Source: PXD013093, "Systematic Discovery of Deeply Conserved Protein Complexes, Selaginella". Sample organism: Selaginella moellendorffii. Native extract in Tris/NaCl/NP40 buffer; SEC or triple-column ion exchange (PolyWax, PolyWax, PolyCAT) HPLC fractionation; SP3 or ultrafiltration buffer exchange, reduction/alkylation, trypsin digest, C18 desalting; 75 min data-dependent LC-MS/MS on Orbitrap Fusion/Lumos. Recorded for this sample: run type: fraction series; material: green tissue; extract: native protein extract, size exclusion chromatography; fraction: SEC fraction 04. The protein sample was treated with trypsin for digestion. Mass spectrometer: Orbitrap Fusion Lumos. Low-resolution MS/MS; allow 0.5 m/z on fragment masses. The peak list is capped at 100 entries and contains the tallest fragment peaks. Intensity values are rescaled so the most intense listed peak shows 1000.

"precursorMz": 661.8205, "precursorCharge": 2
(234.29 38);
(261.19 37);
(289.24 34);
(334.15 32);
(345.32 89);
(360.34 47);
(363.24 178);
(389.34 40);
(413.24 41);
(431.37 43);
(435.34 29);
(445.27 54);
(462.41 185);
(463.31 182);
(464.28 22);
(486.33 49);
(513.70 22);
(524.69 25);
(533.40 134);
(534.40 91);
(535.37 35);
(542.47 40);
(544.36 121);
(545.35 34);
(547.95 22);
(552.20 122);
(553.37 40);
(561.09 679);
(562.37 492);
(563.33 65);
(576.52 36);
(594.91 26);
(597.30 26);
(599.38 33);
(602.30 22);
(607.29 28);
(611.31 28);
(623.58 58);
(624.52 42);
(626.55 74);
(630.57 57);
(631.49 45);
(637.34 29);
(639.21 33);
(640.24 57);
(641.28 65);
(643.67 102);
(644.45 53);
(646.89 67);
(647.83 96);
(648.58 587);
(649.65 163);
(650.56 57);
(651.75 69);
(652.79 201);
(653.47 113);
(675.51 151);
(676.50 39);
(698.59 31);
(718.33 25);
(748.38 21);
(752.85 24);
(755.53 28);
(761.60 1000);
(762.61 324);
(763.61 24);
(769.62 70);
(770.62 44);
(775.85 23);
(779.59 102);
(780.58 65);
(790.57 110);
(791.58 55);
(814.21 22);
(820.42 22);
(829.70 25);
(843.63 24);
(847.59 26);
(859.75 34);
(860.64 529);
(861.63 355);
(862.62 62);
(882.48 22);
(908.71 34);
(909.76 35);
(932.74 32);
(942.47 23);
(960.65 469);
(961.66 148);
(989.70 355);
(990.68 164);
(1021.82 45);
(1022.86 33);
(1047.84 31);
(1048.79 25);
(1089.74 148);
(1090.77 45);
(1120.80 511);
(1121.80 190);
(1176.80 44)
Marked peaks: 234.29 y2 +SK; 363.24 y3 +E; 462.41 y4 +V; 533.40 y5 +A; 648.58 y6 +D; 761.60 y7 +I; 860.64 y8 +V; 989.70 y9 +E; 1120.80 y10 +M; 561.09 y10²⁺; 463.31 b4; 562.37 b5 +V; 675.51 b6 +I; 790.57 b7 +D; 960.65 b9 +AV; 1089.74 b10 +E; 1176.80 b11 +S; 345.32 y3-H2O; 630.57 y6-H2O; 552.20 y10-H2O²⁺; 544.36 b5-H2O; 435.34 a4; 652.79 prec-H2O²⁺; 464.28 b4 13C; 545.35 b5-H2O 13C; 563.33 b5 13C; 649.65 y6 13C; 676.50 b6 13C; 762.61 y7 13C; 791.58 b7 13C; 961.66 b9 13C; 990.68 y9 13C; 1090.77 b10 13C; 1121.80 y10 13C
Call: AMMEVIDAVESK
Est. probability: 0.99
Mods: none; Calculated mass: 1321.6258 Da; Precursor error: +0.5 ppm; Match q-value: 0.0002; Measured neutral mass: 1321.626 Da; Residues whose order the peaks leave open: A1-M2